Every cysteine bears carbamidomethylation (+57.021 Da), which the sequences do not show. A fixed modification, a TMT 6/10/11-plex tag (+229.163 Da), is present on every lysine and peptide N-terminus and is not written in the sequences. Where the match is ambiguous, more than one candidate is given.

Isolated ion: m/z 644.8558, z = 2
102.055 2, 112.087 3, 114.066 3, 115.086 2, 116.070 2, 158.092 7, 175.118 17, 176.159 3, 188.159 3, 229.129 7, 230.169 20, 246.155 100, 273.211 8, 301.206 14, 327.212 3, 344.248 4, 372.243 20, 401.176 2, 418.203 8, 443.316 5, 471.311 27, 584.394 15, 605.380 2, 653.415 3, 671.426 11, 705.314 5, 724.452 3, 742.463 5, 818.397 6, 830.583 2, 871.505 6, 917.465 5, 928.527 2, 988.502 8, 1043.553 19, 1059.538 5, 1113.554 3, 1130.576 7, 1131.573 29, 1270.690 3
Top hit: AAVISAEGDAR (prob. 99%)
Elemental formula: C51[13C]4H94N15[15N]O19
Monoisotopic mass: 1287.6986 Da
Precursor mass error: -1.2 ppm
Explained intensity: 83%
Cleavages seen: 10 of 10
Protein: Prohibitin (NEMVEDRAFT_v1g177481, A7RG85)
Location: 209-219
Residues the ladder does not order: none
Fragment annotation:
ion	m/z
imm E	102.055
imm R-17	112.087
y1-17	158.092
y1	175.118
y2-17	229.129
tag ion	230.169
y2	246.155
a1	273.211
b1	301.206
a2	344.248
b2	372.243
y4-17	401.176
y4	418.203
a3	443.316
b3	471.311
b4	584.394
b5-18	653.415
b5	671.426
y7	705.314
b6-18	724.452
b6	742.463
y8	818.397
b7	871.505
y9	917.465
b8	928.527
y10	988.502
b9	1043.553

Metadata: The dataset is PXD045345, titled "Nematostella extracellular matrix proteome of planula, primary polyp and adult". The sample analysed here came from Nematostella vectensis. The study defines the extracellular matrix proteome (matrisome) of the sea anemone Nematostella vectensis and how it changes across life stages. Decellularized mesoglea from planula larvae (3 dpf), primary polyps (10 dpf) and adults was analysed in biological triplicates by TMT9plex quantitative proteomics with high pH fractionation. Recorded for this sample: material: decellularized mesoglea (extracellular matrix). For digestion, trypsin was used. Analysis was carried out on Q Exactive.